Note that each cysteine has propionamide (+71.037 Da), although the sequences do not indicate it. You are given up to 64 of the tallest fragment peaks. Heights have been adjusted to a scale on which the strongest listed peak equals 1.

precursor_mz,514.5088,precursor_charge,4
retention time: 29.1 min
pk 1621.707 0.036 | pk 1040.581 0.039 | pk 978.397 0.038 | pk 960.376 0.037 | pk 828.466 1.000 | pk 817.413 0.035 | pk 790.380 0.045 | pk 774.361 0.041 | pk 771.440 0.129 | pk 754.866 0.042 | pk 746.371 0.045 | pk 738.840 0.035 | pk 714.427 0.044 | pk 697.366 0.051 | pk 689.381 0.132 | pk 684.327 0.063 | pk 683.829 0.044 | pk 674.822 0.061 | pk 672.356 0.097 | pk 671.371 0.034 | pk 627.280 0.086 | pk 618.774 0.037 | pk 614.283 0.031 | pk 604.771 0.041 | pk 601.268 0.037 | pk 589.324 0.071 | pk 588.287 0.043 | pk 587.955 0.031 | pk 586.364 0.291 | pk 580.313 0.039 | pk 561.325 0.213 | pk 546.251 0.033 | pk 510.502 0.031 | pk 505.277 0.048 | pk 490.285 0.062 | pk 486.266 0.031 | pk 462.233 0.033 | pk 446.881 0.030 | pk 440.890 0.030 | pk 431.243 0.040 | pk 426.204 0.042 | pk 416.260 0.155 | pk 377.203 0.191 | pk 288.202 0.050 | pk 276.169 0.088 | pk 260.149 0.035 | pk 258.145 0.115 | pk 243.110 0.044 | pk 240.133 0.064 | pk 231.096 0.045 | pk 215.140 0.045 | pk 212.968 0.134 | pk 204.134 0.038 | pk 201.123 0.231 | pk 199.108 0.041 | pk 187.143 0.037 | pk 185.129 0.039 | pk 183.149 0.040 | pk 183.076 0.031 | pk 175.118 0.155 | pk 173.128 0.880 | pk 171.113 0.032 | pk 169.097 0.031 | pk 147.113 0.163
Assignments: {"y1+": 147.113, "y2-H2O+": 258.145, "b2+": 276.169, "y3+": 377.203, "y4+": 490.285, "y5+": 561.325, "y10-H2O++": 580.313, "y10++": 589.324, "b11-NH3++": 618.774, "b11++": 627.280, "y6-H2O+": 671.371, "y6-NH3+": 672.356, "b12-H2O++": 674.822, "b12++": 683.829, "b12++ isotope": 684.327, "y6+": 689.381, "y12++": 697.366, "b13-H2O++": 738.840, "y13-NH3++": 746.371, "y13++": 754.866, "b14-H2O++": 774.361, "y14++": 790.380, "y9+": 1040.581}
ID: FKEAADSEHHTLQALTEK (0.99)
PTMs: none
Elemental formula: C89H139N25O31
Explained intensity: 30%
Species: Bos taurus
Apparently also in the isolation window: SLGGQAVQIR [z=2] - y1+ 175.118, b2+ 201.123, y2+ 288.202, y3+ 416.260, y5+ 586.364, y6+ 714.427, y8+ 828.466

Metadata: Sample source (organism): Bos taurus. Conditions of this sample: strain: German Holstein; material: kidney cortex and medulla; medium: total mixed ration, 15% crude protein. The digestion used trypsin. Instrument: Q Exactive HF.